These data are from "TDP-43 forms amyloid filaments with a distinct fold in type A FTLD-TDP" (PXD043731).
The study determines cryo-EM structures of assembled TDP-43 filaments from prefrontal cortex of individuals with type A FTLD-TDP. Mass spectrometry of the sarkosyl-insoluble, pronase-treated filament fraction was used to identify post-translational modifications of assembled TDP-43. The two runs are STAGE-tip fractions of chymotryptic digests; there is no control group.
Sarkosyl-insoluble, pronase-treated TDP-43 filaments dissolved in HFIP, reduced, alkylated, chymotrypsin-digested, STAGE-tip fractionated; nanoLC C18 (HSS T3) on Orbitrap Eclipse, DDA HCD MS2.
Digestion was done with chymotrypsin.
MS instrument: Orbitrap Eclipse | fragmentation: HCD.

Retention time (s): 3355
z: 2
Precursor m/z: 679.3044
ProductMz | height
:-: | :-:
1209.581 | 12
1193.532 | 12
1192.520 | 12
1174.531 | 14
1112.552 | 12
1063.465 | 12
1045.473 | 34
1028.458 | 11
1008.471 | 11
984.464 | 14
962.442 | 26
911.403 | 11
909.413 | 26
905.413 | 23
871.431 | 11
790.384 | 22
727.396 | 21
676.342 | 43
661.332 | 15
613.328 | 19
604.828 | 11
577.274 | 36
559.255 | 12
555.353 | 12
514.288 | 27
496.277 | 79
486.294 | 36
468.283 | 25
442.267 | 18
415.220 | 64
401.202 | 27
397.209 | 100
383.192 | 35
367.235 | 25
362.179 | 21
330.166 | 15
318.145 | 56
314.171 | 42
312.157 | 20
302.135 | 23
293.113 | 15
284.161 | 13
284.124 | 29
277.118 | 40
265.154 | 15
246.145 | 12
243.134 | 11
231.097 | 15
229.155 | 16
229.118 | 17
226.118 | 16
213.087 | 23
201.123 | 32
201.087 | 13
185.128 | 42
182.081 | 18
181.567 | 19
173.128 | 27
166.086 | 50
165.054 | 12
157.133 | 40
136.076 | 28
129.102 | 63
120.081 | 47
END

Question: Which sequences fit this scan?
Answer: (pyro)-QLHTNVNDGTEF [very strong]

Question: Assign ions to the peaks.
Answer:
| m/z | ion |
|---|---|
| 166.086 | y1 |
| 362.179 | b3 |
| 577.274 | b5 |
| 676.342 | b6 |
| 790.384 | b7 |
| 905.413 | b8 |
| 962.442 | b9 |
| 1063.465 | b10 |
| 1192.520 | b11 |
| 277.118 | y2-18 |
| 559.255 | b5-18 |
| 330.166 | b6-17^2+ |
| 1045.473 | b10-18 |
| 120.081 | immonium F |
| 1193.532 | b11 isotope |